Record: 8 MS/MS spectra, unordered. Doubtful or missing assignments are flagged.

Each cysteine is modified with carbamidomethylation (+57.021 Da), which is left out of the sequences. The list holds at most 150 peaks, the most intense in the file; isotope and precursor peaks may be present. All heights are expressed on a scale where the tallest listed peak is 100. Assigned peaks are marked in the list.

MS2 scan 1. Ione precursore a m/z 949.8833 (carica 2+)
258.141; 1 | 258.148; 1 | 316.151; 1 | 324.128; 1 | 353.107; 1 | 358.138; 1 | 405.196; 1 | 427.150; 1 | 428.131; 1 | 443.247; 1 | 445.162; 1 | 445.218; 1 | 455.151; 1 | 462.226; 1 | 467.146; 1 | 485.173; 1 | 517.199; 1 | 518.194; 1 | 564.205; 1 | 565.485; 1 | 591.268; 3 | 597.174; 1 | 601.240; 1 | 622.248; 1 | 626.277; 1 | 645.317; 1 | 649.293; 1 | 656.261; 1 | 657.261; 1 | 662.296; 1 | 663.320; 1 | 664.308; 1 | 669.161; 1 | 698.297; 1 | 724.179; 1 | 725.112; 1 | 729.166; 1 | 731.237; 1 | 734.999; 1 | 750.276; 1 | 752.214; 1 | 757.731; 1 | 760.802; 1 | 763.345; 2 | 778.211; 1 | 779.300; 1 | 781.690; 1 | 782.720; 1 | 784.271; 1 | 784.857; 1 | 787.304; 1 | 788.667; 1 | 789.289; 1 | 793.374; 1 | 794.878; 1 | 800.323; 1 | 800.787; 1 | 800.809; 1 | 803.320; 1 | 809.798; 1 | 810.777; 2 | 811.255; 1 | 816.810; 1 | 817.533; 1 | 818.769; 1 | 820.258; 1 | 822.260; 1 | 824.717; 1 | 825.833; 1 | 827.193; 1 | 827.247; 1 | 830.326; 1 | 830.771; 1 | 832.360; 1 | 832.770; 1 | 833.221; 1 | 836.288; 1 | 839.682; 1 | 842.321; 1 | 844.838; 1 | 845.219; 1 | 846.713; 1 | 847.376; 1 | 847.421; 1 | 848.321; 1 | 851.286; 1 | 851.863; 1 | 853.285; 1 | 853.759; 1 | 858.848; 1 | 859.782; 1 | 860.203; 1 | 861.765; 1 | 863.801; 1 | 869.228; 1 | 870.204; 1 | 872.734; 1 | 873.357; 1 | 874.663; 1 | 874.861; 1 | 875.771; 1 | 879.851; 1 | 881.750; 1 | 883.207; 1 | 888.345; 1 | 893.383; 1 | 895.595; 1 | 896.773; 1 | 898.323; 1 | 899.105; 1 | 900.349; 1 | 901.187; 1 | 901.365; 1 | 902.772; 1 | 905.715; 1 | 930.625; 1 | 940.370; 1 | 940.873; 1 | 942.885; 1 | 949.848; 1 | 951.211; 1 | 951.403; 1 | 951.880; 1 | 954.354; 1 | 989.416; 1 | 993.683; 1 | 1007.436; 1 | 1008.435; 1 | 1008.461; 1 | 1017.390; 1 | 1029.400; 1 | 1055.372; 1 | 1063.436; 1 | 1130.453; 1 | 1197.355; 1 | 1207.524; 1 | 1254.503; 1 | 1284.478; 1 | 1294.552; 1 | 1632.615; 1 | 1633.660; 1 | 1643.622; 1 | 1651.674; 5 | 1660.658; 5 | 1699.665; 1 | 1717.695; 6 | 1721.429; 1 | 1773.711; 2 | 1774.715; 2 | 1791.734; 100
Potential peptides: unknown
Neutral mass: 1897.752 Da

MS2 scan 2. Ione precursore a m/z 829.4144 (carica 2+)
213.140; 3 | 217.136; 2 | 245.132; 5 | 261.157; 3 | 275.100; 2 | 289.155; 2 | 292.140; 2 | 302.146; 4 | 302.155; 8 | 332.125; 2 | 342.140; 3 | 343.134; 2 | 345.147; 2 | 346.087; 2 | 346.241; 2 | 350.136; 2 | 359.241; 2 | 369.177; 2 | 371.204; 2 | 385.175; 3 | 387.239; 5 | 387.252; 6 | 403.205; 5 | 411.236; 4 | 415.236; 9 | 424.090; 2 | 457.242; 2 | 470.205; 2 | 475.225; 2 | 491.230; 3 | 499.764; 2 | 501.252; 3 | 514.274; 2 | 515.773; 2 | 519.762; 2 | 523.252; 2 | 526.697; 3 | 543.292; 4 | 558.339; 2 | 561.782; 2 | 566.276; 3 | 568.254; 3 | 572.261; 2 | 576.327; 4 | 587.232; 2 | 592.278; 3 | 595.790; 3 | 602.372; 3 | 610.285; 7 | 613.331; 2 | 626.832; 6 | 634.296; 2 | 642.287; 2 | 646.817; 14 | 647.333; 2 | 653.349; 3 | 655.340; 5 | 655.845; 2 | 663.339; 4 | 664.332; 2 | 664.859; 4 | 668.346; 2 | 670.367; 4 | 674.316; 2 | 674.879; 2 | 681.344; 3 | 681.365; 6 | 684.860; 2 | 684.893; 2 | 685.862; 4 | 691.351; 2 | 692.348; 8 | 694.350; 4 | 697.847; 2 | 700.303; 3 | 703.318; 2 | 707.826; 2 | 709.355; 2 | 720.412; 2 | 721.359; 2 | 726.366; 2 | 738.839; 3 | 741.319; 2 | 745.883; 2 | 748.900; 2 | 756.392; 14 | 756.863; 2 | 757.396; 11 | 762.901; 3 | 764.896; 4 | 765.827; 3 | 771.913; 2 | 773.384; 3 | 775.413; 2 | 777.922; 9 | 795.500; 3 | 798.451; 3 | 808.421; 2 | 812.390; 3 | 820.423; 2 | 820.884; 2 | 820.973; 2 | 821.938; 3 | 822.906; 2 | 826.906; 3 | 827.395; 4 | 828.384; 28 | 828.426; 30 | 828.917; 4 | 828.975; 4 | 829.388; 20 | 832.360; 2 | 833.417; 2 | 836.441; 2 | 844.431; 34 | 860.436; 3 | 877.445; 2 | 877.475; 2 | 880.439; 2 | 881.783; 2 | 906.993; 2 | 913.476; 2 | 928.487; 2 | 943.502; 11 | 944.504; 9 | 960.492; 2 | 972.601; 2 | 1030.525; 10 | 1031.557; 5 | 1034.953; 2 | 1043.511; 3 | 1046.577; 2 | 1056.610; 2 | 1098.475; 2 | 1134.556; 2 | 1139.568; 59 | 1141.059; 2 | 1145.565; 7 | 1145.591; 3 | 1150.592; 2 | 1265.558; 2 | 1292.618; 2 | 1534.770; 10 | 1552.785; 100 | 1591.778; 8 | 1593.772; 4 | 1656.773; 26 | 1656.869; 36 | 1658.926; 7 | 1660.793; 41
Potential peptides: unidentified
Neutral mass: 1656.814 Da

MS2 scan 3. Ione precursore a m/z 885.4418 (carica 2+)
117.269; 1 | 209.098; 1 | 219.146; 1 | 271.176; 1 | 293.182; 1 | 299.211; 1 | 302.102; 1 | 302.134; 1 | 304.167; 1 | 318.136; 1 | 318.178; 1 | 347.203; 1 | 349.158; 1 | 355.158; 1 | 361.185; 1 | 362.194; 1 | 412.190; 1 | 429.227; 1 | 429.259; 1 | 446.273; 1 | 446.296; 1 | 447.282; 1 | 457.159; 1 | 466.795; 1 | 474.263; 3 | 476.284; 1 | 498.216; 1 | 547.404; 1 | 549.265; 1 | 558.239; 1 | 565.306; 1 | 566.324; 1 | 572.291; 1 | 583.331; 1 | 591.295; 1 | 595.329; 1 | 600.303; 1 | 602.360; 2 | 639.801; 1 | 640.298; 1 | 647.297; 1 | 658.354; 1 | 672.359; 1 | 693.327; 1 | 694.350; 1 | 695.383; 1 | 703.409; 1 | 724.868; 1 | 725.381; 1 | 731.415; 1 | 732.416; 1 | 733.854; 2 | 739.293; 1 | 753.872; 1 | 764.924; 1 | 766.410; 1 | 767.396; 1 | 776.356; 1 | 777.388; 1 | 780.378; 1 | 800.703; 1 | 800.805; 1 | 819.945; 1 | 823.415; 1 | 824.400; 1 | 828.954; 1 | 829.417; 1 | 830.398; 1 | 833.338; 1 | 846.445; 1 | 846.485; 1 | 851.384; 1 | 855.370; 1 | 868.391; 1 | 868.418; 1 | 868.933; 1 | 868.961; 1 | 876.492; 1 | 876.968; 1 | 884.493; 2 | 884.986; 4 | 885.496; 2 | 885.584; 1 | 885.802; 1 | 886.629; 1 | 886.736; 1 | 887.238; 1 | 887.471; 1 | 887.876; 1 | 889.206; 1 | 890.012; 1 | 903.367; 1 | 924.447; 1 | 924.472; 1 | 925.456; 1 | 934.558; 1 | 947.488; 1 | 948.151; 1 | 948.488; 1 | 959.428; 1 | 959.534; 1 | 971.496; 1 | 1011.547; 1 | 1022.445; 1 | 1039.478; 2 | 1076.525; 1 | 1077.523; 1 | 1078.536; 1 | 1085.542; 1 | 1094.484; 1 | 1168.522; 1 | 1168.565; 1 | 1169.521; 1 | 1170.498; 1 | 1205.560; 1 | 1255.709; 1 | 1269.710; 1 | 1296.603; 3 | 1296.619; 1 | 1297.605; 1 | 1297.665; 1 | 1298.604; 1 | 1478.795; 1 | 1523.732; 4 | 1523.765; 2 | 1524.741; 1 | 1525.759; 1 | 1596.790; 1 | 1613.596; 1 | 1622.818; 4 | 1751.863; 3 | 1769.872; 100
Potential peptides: unknown
Neutral mass: 1768.869 Da

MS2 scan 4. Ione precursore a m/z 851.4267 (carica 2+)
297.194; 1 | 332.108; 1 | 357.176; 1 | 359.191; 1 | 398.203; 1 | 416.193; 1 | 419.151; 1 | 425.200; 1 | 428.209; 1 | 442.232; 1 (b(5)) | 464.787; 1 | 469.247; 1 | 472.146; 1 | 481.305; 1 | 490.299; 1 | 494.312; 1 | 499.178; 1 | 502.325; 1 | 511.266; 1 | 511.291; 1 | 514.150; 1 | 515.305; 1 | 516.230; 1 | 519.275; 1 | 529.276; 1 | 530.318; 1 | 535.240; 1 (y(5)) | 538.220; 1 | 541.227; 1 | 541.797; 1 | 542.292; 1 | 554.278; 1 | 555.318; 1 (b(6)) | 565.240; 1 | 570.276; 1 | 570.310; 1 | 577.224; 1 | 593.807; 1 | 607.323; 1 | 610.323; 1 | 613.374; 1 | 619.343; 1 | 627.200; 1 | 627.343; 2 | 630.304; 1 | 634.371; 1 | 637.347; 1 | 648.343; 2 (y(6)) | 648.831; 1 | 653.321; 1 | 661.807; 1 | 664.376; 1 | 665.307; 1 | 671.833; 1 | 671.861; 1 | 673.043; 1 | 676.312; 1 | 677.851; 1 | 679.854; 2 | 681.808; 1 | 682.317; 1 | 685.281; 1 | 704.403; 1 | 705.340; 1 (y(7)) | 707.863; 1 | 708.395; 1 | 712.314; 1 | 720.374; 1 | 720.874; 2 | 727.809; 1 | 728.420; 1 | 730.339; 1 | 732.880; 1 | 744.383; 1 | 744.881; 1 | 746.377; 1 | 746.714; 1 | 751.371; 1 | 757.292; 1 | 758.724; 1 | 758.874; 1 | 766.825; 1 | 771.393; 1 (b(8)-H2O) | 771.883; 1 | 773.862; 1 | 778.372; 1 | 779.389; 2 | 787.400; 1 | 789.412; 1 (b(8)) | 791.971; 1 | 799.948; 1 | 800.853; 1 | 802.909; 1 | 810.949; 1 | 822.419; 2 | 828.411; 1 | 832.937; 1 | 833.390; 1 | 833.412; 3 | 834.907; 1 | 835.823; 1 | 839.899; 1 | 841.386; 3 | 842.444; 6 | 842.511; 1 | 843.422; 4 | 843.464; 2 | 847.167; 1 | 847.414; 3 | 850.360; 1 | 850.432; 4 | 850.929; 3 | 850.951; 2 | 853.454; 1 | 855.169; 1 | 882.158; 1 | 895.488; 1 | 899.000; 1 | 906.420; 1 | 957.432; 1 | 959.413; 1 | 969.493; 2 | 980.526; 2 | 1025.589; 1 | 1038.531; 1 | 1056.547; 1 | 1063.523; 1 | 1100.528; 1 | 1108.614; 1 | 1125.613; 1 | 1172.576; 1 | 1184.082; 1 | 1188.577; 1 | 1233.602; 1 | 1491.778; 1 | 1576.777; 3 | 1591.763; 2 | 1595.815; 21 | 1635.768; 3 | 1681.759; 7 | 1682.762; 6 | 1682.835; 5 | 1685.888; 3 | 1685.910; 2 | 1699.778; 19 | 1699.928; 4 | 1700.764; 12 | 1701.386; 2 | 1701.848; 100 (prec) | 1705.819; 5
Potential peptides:
  EGLAALAYHAGLSDSAR (prob. 45%)
  none of these (prob. 55%)
Neutral mass: 1700.839 Da

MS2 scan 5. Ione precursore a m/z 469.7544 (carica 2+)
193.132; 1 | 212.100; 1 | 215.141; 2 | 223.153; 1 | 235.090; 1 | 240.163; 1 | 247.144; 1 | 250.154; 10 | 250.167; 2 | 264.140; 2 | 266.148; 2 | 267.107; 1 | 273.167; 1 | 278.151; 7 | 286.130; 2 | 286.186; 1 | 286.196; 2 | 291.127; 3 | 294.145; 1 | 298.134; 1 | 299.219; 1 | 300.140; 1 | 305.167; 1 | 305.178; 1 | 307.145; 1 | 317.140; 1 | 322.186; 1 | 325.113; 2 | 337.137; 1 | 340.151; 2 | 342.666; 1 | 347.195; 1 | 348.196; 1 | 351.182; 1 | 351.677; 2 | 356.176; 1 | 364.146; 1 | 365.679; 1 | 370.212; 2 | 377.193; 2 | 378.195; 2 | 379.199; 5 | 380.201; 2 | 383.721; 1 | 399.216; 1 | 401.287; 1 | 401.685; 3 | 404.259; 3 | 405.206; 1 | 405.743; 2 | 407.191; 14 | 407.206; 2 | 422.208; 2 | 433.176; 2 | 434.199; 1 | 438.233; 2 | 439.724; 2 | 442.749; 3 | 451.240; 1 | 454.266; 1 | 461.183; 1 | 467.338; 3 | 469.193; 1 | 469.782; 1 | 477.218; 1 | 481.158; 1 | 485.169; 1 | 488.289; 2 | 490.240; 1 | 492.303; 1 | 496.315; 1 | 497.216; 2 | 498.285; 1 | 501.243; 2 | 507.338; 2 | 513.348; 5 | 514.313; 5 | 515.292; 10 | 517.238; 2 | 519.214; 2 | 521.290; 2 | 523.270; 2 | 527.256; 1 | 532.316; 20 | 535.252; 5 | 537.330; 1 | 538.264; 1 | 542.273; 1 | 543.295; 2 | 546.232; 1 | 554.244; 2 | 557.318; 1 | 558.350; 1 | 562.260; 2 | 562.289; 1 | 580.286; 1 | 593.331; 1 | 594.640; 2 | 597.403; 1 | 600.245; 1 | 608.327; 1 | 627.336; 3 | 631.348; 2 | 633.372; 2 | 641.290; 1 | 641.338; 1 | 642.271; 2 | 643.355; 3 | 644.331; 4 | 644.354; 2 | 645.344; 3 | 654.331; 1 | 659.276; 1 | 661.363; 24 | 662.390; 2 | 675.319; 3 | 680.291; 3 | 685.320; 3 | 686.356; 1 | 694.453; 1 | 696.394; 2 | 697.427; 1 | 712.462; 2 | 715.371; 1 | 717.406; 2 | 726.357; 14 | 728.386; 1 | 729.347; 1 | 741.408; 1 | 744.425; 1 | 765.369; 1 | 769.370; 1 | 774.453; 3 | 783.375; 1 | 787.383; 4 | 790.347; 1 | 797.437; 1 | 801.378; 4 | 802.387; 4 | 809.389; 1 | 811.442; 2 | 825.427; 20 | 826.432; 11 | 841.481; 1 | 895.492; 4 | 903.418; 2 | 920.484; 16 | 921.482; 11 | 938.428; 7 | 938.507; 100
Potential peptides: none found
Neutral mass: 937.494 Da

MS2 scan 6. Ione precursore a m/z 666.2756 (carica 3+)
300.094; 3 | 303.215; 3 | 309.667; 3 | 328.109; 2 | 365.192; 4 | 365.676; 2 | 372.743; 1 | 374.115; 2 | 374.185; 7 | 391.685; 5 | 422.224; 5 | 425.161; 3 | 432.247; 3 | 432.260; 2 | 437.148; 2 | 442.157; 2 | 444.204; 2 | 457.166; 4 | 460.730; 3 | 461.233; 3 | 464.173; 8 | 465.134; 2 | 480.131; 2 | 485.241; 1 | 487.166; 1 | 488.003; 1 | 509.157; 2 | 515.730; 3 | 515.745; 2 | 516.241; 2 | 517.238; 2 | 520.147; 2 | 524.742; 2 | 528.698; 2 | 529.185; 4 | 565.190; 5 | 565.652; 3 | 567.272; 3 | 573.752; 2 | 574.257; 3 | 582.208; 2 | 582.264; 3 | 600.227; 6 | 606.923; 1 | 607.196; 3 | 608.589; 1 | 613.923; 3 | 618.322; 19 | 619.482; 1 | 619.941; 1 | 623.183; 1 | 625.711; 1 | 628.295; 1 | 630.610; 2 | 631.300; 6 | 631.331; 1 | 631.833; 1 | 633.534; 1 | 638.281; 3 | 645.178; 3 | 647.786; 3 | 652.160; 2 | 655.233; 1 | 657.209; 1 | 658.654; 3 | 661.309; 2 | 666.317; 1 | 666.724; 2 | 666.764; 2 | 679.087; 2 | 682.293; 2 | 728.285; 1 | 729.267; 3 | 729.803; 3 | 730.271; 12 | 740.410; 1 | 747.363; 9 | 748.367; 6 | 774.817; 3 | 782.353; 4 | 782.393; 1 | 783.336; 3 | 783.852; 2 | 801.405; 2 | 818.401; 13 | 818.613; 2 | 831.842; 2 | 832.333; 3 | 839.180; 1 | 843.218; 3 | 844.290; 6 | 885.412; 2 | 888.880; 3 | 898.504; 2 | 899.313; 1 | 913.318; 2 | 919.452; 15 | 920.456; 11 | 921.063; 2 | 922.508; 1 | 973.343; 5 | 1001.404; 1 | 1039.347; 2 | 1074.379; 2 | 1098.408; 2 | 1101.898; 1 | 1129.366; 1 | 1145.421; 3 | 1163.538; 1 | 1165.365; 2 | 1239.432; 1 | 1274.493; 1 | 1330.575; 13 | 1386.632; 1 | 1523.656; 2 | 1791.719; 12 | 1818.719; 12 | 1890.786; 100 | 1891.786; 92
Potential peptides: not identified
Neutral mass: 1995.805 Da

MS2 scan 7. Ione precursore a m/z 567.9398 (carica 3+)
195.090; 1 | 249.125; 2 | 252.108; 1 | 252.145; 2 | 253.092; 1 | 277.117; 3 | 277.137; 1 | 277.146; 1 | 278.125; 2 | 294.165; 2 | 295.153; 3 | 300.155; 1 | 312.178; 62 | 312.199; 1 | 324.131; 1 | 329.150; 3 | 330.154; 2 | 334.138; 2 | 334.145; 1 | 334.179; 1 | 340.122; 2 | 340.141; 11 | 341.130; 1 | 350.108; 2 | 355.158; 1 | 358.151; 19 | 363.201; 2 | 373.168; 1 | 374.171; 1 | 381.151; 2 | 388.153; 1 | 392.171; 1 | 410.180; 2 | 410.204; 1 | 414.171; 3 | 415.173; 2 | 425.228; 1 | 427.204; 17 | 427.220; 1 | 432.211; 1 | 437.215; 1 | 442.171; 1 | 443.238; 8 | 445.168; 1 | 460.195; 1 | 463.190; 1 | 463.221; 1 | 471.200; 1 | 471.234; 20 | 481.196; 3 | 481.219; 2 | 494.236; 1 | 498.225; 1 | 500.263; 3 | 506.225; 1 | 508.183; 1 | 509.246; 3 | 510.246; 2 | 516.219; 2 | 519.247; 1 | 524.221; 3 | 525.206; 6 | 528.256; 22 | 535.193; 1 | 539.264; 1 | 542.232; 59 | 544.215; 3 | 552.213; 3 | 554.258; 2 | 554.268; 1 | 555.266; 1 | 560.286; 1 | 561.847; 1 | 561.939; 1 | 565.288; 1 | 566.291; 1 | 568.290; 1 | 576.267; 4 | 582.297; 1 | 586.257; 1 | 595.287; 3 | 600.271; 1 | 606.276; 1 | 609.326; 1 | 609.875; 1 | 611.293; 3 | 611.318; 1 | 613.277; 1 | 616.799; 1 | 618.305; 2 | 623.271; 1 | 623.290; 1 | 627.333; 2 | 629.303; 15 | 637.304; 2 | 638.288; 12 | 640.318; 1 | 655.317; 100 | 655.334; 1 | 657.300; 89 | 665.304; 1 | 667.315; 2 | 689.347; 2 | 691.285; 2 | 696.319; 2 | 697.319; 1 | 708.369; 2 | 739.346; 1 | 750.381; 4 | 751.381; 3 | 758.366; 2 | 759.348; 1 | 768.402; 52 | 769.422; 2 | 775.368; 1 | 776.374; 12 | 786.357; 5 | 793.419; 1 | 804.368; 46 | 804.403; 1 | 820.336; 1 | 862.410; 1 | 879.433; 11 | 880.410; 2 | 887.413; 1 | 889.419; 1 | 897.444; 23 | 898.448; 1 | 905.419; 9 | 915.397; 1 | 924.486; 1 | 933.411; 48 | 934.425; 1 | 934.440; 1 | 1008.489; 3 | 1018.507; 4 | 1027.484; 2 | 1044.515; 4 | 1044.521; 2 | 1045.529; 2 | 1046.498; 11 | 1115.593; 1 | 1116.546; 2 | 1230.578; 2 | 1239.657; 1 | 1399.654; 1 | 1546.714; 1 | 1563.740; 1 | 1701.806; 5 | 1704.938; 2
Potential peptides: none found
Neutral mass: 1700.798 Da

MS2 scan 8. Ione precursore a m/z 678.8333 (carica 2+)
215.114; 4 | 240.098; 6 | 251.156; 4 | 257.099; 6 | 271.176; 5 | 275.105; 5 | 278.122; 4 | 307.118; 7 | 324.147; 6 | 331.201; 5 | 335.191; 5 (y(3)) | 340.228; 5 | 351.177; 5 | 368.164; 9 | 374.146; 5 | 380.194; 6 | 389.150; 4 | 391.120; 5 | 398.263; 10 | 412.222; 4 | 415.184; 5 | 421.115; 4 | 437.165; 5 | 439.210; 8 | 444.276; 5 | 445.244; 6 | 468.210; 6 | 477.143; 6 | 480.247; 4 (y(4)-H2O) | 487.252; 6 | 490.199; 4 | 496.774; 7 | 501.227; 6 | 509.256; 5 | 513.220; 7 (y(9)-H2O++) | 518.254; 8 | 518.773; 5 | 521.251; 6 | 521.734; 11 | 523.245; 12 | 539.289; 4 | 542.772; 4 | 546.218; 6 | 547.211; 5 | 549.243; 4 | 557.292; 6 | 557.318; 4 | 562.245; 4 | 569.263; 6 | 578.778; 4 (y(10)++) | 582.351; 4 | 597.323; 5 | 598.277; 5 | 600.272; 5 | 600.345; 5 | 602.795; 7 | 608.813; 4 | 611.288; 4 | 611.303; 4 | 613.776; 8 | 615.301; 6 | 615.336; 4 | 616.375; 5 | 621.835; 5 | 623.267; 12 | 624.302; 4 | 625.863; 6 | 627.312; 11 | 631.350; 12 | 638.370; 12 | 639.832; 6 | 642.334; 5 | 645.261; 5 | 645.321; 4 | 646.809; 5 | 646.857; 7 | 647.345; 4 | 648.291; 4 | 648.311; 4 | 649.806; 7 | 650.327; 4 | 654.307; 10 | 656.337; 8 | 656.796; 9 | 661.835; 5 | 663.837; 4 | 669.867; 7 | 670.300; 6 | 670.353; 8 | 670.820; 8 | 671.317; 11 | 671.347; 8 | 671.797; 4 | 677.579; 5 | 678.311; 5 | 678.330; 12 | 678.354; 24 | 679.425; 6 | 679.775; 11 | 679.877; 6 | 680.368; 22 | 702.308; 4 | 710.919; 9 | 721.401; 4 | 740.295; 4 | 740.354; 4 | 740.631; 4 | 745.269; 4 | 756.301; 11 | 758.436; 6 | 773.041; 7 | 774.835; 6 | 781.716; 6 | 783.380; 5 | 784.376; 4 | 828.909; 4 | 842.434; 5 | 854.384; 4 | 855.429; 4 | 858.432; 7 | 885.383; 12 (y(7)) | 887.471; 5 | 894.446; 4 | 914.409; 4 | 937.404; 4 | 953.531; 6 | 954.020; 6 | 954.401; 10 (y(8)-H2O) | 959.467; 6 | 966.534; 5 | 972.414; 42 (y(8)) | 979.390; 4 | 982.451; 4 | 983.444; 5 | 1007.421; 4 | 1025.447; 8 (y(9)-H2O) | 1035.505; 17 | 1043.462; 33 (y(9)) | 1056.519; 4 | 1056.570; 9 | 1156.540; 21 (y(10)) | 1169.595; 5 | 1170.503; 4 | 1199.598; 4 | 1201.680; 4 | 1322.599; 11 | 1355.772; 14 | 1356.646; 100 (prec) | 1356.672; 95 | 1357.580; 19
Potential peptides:
  SLIASEEEYSTK (prob. 90%)
Precursor mass error: +4.7 ppm; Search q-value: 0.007; Protein match: Isoform 2 of Tropomyosin beta chain (Tpm2, P58774-2); Protein positions: 206-217; Neutral mass: 1355.652 Da; Order not shown by the fragments: S1-L2, E6-Y9, S10-K12

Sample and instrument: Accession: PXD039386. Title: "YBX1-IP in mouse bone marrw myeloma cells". The biological source of the sample is Mus musculus. Sample details: material: bone marrow myeloma cells; treatment: immunoprecipitation with anti-YBX1 antibody; extract: YBX1 immunoprecipitate, in-gel trypsin digest. Proteins were digested with trypsin. Acquired on Q Exactive HF with CID.